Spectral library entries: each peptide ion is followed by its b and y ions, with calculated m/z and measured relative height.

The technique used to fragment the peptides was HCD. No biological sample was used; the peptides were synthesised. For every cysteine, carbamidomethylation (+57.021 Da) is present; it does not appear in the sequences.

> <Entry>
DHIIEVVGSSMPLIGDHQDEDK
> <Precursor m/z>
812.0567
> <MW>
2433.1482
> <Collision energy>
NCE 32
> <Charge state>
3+
mz            intensity (%) ion
=========================================
147.113       7             y1
253.093       100           b2
262.140       11            y2
366.177       65            b3
403.724       7             b7(2+)
432.235       6             b8(2+)
472.191       8             y8(2+)
479.261       16            b4
506.209       7             y4
528.733       10            y9(2+)
608.304       31            b5
633.802       35            y11(2+)
707.372       45            b6
771.327       24            y6
806.441       22            b7
814.865       7             y15(2+)
863.462       11            b8
886.354       11            y7
943.375       50            y8
1037.526      7             b10
1056.459      28            y9
1169.543      13            y10
1266.596      73            y11
1397.637      4             y12
1628.722      8             y15
END

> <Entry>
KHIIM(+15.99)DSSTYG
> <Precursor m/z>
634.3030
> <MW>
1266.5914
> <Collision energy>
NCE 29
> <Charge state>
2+
mz            intensity (%) ion
=========================================
239.103       100           y2
266.161       8             b2
340.150       9             y3
377.699       3             b6(2+)
379.245       19            b3
421.215       17            b7(2+)
427.182       2             y4
464.731       7             b8(2+)
492.329       15            b4
514.214       1             y5
515.255       21            b9(2+)
570.255       2             y10(2+)
596.787       12            b10(2+)
639.365       8             b5
754.392       10            b6
776.277       2             y7
841.424       17            b7
889.361       3             y8
928.456       19            b8
1029.503      68            b9
END

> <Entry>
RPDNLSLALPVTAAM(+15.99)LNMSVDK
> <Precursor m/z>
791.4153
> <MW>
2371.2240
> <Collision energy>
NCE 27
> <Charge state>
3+
mz            intensity (%) ion
=========================================
147.113       13            y1
262.140       12            y2
361.208       5             y3
398.719       7             b7(2+)
434.238       27            b8(2+)
448.240       10            y4
477.225       3             y8(2+)
490.780       14            b9(2+)
512.744       3             y9(2+)
579.281       6             y5
588.840       4             b11(2+)
598.786       6             y11(2+)
639.364       4             b12(2+)
674.883       3             b13(2+)
683.347       3             b6
693.324       13            y6
696.847       45            y13(2+)
753.389       4             y14(2+)
783.919       3             b15(2+)
796.431       14            b7
806.408       12            y7
867.468       53            b8
963.003       4             b18(2+)
980.552       100           b9
1024.480      23            y9
1095.517      13            y10
1176.674      9             b11
1196.565      23            y11
1295.633      5             y12
1392.686      21            y13
END

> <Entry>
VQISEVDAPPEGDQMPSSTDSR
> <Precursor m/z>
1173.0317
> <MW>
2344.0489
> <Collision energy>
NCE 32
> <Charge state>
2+
mz            intensity (%) ion
=========================================
228.134       69            b2
262.151       40            y2
341.218       16            b3
428.250       5             b4
478.226       5             y4
557.293       13            b5
652.290       4             y6
749.342       71            y7
752.323       72            y14(2+)
771.388       4             b7
880.383       17            y8
1008.441      24            y9
1180.490      16            y11
1406.585      25            y13
1503.638      100           y14
1574.675      23            y15
1689.702      8             y16
END

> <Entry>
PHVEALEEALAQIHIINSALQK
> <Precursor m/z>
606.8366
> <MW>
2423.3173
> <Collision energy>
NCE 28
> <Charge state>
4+
mz            intensity (%) ion
=========================================
147.113       6             y1
235.119       7             b2
334.187       3             b3
388.701       14            b7(2+)
453.222       32            b8(2+)
463.230       8             b4
483.624       7             y13(3+)
488.740       14            b9(2+)
512.301       9             y9(2+)
534.267       41            b5
568.843       12            y10(2+)
632.872       16            y11(2+)
647.351       47            b6
660.367       6             y6
668.391       100           y12(2+)
724.933       63            y13(2+)
760.451       50            y14(2+)
773.452       9             y7
776.394       31            b7
824.973       50            y15(2+)
886.536       8             y8
889.494       9             y16(2+)
905.436       23            b8
976.473       24            b9
1023.595      11            y9
END

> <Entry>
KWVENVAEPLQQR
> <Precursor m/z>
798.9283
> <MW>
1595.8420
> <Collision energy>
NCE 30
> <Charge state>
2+
mz            intensity (%) ion
=========================================
175.119       19            y1
303.178       9             y2
315.182       16            b2
414.250       14            b3
431.236       11            y3
543.293       9             b4
641.373       82            y5
756.404       17            b6
770.416       33            y6
841.453       100           y7
940.521       27            y8
956.484       14            b8
1054.564      40            y9
1183.607      68            y10
1282.675      68            y11
1468.754      26            y12
END

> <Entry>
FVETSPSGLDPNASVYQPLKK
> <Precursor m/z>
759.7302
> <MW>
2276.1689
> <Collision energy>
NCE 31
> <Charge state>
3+
mz            intensity (%) ion
=========================================
147.113       9             y1
247.144       92            b2
275.208       12            y2
376.187       31            b3
388.292       2             y3
388.737       2             y6(2+)
438.271       1             y7(2+)
477.234       9             b4
481.787       2             y8(2+)
485.345       62            y4
517.306       2             y9(2+)
564.266       6             b5
574.327       1             y10(2+)
613.403       7             y5
622.854       35            y11(2+)
680.367       8             y12(2+)
736.909       2             y13(2+)
765.420       8             y14(2+)
776.466       23            y6
805.373       1             b8
808.936       8             y15(2+)
857.462       100           y16(2+)
875.535       9             y7
900.978       21            y17(2+)
918.457       2             b9
951.502       13            y18(2+)
962.567       20            y8
1016.023      18            y19(2+)
1065.557      2             y20(2+)
1147.647      4             y10
1244.700      59            y11
1359.727      17            y12
1472.811      2             y13
1529.832      3             y14
1616.864      2             y15
1713.917      1             y16
END

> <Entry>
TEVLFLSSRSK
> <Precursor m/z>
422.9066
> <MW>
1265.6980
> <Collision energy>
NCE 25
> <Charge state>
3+
mz            intensity (%) ion
=========================================
147.113       1             y1
231.098       46            b2
234.145       1             y2
282.659       4             y5(2+)
330.166       9             b3
339.201       7             y6(2+)
390.246       1             y3
412.735       35            y7(2+)
443.250       4             b4
469.277       45            y8(2+)
477.278       7             y4
518.811       100           y9(2+)
564.310       44            y5
583.332       28            y10(2+)
590.318       3             b5
677.394       26            y6
824.462       30            y7
937.547       3             y8
END

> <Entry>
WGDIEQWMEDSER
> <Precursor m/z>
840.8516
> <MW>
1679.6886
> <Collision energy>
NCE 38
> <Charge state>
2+
mz            intensity (%) ion
=========================================
175.119       52            y1
244.108       13            b2
304.162       7             y2
359.135       84            b3
391.194       100           y3
472.219       3             b4
506.221       35            y4
601.262       5             b5
635.263       38            y5
729.320       1             b6
766.304       75            y6
952.383       85            y7
1080.442      45            y8
1209.484      57            y9
1322.568      17            y10
1437.595      8             y11
1494.617      18            y12
END

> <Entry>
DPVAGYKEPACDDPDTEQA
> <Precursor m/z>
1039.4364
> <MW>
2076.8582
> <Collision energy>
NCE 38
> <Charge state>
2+
mz            intensity (%) ion
=========================================
213.087       100           b2
218.114       20            y2
312.155       61            b3
383.193       32            b4
440.214       39            b5
479.237       2             b9(2+)
603.277       28            b6
660.284       10            y6
731.372       7             b7
860.415       35            b8
1188.535      3             b11
1303.562      10            b12
1418.589      8             b13
1515.642      2             b14
END

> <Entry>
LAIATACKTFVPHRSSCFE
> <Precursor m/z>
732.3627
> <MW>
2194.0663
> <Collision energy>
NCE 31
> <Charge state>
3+
mz            intensity (%) ion
=========================================
148.060       8             y1
185.128       46            b2
295.129       6             y2
298.213       15            b3
369.250       4             b4
455.159       1             y3
461.695       2             y7(2+)
465.758       1             b9(2+)
470.297       1             b5
510.222       25            y8(2+)
541.334       1             b6
559.756       2             y9(2+)
633.290       6             y10(2+)
701.365       1             b7
747.862       5             y12(2+)
785.325       8             y6
827.877       8             y13(2+)
829.460       1             b8
863.395       11            y14(2+)
913.919       22            y15(2+)
922.384       8             y7
930.508       6             b9
949.438       38            y16(2+)
1005.980      22            y17(2+)
1019.436      100           y8
1041.498      8             y18(2+)
1077.576      5             b10
1118.505      10            y9
1176.645      3             b11
1265.573      8             y10
1366.621      11            y11
1494.716      2             y12
1654.746      1             y13
END